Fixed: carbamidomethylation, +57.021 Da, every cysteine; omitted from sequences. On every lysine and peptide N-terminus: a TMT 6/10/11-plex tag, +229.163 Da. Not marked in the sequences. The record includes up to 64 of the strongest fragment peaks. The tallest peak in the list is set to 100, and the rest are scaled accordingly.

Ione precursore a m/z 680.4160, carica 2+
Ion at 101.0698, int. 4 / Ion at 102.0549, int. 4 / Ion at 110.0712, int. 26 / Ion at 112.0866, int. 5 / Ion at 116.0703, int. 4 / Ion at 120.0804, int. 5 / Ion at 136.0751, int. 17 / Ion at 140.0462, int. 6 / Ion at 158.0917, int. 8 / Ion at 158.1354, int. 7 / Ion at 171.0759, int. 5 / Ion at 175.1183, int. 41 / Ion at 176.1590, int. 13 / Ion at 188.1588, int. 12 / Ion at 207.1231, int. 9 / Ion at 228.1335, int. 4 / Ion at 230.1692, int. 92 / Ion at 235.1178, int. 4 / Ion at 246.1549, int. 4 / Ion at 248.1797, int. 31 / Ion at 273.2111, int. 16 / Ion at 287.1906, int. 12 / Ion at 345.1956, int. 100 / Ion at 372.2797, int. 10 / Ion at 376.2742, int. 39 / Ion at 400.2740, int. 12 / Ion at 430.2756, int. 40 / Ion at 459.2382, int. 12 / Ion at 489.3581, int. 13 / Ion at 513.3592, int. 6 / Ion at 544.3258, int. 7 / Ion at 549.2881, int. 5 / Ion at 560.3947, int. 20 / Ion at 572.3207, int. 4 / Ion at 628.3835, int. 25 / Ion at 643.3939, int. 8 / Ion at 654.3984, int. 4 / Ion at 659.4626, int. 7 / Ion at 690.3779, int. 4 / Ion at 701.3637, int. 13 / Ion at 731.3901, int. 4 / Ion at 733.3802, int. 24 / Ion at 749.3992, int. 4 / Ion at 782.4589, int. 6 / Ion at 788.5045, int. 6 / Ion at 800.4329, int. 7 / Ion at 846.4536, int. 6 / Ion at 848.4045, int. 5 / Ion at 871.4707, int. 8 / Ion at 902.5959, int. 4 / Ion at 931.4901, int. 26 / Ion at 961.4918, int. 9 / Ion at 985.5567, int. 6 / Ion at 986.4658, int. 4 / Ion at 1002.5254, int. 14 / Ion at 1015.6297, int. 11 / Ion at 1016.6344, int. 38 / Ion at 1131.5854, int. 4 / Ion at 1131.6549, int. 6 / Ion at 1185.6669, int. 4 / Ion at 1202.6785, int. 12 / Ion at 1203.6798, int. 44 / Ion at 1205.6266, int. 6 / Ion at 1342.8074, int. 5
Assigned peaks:
- 345.1956: b1
- 230.1692: tag ion
- 376.2742: y1
- 560.3947: y3
- 489.3581: y2
- 701.3637: b4
- 459.2382: b2
- 1015.6297: y7
- 871.4707: b6
- 659.4626: y4
- 544.3258: a3
- 800.4329: b5
- 788.5045: y5
- 572.3207: b3
- 102.0549: imm E
Sequences that fit: {"N[Deamidated]NIEVALK": "confident"}
Modified residues: deamidation on N1; Calculated monoisotopic mass: 1358.8175 Da; Mass error: -0.0 ppm; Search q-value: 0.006; Source protein: Aminopeptidase (NEMVEDRAFT_v1g102784, A7S394); Residues: 848-855; Observed mass: 1358.817 Da; Order not fixed by the main ion series: none

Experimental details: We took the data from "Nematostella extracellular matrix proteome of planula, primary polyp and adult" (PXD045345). The specimen is from Nematostella vectensis. Recorded for this sample: material: decellularized mesoglea (extracellular matrix). The peptides come from proteins digested with trypsin. Instrument = Q Exactive.